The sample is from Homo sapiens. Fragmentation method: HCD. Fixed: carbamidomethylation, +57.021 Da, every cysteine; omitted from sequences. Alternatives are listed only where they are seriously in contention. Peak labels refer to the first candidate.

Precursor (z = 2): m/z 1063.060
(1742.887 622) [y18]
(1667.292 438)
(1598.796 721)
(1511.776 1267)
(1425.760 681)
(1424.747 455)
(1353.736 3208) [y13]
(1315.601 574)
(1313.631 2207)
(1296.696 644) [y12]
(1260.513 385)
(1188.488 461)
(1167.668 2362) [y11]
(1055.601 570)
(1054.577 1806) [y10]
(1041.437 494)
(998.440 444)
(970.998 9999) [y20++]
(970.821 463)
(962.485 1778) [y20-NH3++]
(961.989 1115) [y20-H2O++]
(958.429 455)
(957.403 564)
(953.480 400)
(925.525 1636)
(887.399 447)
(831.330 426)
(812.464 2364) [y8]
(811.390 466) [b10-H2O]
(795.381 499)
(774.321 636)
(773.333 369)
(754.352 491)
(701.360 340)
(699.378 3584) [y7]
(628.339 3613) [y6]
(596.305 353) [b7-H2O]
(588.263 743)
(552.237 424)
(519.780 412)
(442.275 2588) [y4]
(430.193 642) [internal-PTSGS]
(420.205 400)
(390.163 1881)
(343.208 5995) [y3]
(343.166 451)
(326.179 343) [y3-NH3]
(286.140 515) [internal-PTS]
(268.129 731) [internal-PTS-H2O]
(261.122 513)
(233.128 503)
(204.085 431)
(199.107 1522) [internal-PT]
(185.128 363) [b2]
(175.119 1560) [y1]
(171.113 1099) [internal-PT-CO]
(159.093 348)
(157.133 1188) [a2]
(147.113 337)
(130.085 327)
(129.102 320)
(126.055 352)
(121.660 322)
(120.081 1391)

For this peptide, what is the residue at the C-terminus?
That is arginine (R).

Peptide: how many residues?
Length: 22 residues.

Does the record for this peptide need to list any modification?
The answer is no.

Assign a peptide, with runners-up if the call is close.
ALPTSGSSAGELELLAGEVPAR [0.99]

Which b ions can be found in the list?
b2.

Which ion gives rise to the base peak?
The m/z 970.998 peak is y20++, meaning the last 20 residues (PTSGSSAGELELLAGEVPAR), charge 2+.

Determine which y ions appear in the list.
y1, y3, y4, y6, y7, y8, y10, y11, y12, y13, y18 and y20.

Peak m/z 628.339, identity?
m/z 628.339 represents y6, namely the last 6 residues (GEVPAR), charge 1+.